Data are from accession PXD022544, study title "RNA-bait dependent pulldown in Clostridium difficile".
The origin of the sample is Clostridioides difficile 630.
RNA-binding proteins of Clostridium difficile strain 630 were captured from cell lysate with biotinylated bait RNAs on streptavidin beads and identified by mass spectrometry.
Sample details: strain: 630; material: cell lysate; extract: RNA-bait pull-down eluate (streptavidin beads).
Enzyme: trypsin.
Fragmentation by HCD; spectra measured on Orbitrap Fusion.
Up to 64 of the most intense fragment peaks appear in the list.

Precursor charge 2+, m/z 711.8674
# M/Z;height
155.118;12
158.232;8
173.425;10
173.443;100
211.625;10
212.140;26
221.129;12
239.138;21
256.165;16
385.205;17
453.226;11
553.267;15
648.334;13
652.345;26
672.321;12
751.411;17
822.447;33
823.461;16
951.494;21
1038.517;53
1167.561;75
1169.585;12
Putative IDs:
1. [+26.0157]-TKESEAVVTGYGR | 85%
Modified residues: an acetaldehyde adduct on the N-terminus; Theoretical neutral mass: 1421.7151 Da; Source protein: Acetyl-coenzyme A carboxylase carboxyl transferase subunit beta (accD, Q187P6); Taxon: Clostridioides difficile; Observed mass: 1421.720 Da
What each peak is: [(239.14, "b2-NH3"), (256.17, "b2"), (385.21, "b3"), (553.27, "y5"), (648.33, "y12²⁺"), (652.35, "y6"), (672.32, "b6"), (751.41, "y7"), (822.45, "y8"), (951.49, "y9"), (1038.52, "y10"), (1167.56, "y11")]